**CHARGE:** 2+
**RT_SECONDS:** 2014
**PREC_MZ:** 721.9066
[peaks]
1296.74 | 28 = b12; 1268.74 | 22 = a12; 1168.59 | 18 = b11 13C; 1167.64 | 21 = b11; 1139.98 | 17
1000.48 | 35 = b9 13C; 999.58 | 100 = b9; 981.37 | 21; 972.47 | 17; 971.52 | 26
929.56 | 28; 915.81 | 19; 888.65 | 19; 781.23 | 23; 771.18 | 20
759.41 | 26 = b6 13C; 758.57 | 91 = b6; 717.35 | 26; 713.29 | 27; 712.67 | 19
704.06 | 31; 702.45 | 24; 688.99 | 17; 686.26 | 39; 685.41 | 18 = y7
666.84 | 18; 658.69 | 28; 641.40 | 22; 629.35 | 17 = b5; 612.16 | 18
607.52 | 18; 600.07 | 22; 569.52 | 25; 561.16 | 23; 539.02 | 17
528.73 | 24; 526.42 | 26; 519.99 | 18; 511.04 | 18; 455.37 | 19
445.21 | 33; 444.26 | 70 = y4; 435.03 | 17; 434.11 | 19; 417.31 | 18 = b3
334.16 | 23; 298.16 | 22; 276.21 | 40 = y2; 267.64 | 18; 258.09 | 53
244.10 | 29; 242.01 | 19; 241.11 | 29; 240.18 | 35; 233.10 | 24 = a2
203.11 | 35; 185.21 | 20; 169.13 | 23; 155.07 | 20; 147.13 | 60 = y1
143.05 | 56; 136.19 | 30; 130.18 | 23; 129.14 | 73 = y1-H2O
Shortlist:
- FIRLVEPGSPAEK: 0.99
Molecular formula: C66H107N17O19 | Mass error: +4.0 ppm

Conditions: The biological material was derived from Sus scrofa domesticus. The study asks which proteins in seminal plasma extracellular vesicles relate to sperm motility in boars. Eight Duroc boars were split into high and low sperm motility groups (four each), and vesicle proteomes were compared by label-free LC-MS/MS alongside whole-transcriptome sequencing. Recorded for this sample: strain: Duroc; material: seminal plasma extracellular vesicles; method: nano-LC C18, Orbitrap Fusion Lumos, positive mode, data-dependent acquisition. The digest was prepared with trypsin. Fragmentation mode: HCD. Fragments were measured at unit resolution, so match them within 0.5 m/z.